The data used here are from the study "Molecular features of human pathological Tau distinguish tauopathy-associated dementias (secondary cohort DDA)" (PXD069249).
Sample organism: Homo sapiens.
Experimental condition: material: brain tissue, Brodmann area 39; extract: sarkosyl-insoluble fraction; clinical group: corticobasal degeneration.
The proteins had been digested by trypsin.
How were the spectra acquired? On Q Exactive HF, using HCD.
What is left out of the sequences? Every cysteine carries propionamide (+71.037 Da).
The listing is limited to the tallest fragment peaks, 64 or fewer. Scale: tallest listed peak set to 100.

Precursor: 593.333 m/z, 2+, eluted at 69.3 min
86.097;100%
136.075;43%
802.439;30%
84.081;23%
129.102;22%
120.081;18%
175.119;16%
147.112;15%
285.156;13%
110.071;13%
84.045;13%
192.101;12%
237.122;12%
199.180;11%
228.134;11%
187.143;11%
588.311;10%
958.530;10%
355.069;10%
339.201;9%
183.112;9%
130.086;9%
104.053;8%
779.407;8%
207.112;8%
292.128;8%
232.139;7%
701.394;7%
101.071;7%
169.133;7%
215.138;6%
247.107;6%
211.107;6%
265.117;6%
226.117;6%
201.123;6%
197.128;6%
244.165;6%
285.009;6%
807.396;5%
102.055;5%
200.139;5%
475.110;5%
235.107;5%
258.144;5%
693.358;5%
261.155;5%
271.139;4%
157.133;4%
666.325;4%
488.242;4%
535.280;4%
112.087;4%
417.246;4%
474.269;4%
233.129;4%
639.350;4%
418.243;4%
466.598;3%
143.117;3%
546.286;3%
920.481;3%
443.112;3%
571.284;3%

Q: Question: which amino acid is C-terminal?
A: Arginine, symbol R.

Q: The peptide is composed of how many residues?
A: 11 residues in total.

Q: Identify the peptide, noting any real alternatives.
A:
#1 LNGVTLNLEGR - 99%

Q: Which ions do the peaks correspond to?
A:
  86.097 immonium L/I
  802.439 y7
  175.119 y1
  285.156 b3
  84.045 immonium E-H2O
  228.134 b2
  588.311 y5
  958.530 y9
  232.139 y2
  701.394 y6
  211.107 b2-NH3
  102.055 immonium E
  200.139 a2
  258.144 int GVT
  271.139 int NGV
  112.087 immonium R-NH3
  474.269 y4
  571.284 y5-NH3
Probably mixed in: YTLNFEAAQK, charge 2, m/z 592.80; its peaks: y1 147.112, b2 265.117, y4 417.246, y5 546.286, y6 693.358, y7 807.396, y8 920.481